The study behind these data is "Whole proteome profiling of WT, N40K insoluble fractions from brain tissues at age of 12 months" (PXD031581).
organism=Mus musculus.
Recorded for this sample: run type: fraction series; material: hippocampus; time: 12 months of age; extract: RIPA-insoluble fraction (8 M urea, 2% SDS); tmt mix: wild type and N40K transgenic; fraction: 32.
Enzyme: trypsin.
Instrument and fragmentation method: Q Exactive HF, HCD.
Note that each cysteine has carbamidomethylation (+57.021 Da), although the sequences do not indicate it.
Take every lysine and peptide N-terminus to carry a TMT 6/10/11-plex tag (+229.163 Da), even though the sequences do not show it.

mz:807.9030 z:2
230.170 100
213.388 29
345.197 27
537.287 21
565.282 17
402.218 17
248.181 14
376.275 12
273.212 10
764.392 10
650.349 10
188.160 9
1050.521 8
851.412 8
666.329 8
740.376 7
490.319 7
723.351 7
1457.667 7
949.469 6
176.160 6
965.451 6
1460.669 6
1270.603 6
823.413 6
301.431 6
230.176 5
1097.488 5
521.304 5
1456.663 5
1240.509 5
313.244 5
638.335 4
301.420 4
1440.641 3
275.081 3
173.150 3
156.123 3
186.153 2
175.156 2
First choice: DGYTGQNCNK
Match probability: 99%
Elemental formula: C61[13C]8H109N17[15N]2O23S | Theoretical neutral mass: 1613.7874 Da | Bonds covered: 9 of 9 | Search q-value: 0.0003 | Protein's organism: Mus musculus | Neutral mass: 1613.791 Da
Peaks accounted for:
y1 376.275
y2 490.319
y3 650.349
y4 764.392
y6 949.469
y7 1050.521
y9 1270.603
b1 345.197
b2 402.218
b3 565.282
b4 666.329
b5 723.351
b6 851.412
b7 965.451
a3 537.287
a4 638.335
a6 823.413
NC internal 275.081
tag ion 230.170